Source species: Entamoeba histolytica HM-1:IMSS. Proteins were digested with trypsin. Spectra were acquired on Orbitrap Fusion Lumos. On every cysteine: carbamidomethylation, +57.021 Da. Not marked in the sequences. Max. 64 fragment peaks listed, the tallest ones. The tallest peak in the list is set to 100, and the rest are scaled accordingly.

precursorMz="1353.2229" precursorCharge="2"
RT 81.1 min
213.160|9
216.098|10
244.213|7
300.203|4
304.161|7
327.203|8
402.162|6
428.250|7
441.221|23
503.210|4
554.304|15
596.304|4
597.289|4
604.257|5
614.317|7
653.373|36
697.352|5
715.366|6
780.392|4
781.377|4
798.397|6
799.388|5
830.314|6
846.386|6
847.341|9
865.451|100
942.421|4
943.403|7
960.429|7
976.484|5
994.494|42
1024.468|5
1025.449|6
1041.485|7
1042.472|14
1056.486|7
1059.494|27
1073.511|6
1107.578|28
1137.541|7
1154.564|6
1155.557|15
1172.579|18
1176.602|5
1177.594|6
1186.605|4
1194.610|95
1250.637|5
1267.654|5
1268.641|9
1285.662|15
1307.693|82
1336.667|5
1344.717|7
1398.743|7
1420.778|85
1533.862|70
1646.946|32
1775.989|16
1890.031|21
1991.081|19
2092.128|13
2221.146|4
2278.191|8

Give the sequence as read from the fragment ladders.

The precursor sits at m/z 1353.2229 with charge 2+, so the neutral mass is 2704.431 Da.

y series (read from the C-terminus; start 19.018, water plus a proton):
y2 304.161: +285.143 = maybe E + R, or V + W; order not shown
y3 441.221: +137.060 = H
y4 554.304: +113.083 = L/I
y5 653.373: +99.069 = V
y7 865.451: +212.078 = maybe D + P; order not shown
y8 994.494: +129.043 = E
y9 1107.578: +113.084 = L/I
y10 1194.610: +87.032 = S
y11 1307.693: +113.083 = L/I
y12 1420.778: +113.085 = L/I
y13 1533.862: +113.084 = L/I
y14 1646.946: +113.084 = L/I
y15 1775.989: +129.043 = E
y16 1890.031: +114.042 = N
y17 1991.081: +101.050 = T
y18 2092.128: +101.047 = T
y 2278.191: +186.063 = maybe W, or A + D, or E + G; order not shown
MH+ minus the last y ion: 427.25 = a stretch of undetermined residues

b ladder, read from the N-terminal end, beginning with a proton (1.007):
b2 213.160: +212.153 = maybe L/I + V; order not shown
b3 327.203: +114.043 = N
b4 428.250: +101.047 = T
b 614.317: +186.067 = maybe W, or A + D, or E + G; order not shown
b 715.366: +101.049 = T
b 1059.494: +344.128 = a stretch of undetermined residues
b 1172.579: +113.085 = L/I
b 1285.662: +113.083 = L/I
b 1398.743: +113.081 = L/I

Partial sequence: {212.153}NT{186.067}TTNELLLLSLE{212.078}VLH{285.143}. Read L as L or I.

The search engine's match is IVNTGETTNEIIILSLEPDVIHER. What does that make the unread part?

Gap 212.153 -> IV (212.152)
Gap 186.067 -> GE (186.064)
Gap 212.078 -> PD (212.080)
Gap 285.143 -> ER (285.144)
Its calculated mass is 2704.428 Da, and the precursor gives 2704.431.

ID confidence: 99%
Identified fragments: {"b2+": 213.160, "internal NT": 216.098, "y2+": 304.161, "b3+": 327.203, "internal NTGE": 402.162, "b4+": 428.250, "y3+": 441.221, "y4+": 554.304, "b6-H2O+": 596.304, "b6-NH3+": 597.289, "b6+": 614.317, "y5+": 653.373, "b7-H2O+": 697.352, "b7+": 715.366, "b8-H2O+": 798.397, "b8-NH3+": 799.388, "y7+": 865.451, "y8-H2O+": 976.484, "y8+": 994.494, "b10-H2O+": 1041.485, "b10-NH3+": 1042.472, "b10+": 1059.494, "y9+": 1107.578, "b11-H2O+": 1154.564, "b11-NH3+": 1155.557, "b11+": 1172.579, "y10-H2O+": 1176.602, "y10-NH3+": 1177.594, "y10+": 1194.610, "b12-H2O+": 1267.654, "b12-NH3+": 1268.641, "b12+": 1285.662, "y11+": 1307.693, "prec-NH3++": 1344.717, "b13+": 1398.743, "y12+": 1420.778, "y13+": 1533.862, "y14+": 1646.946, "y15+": 1775.989, "y16+": 1890.031, "y17+": 1991.081, "y18+": 2092.128, "y20+": 2278.191}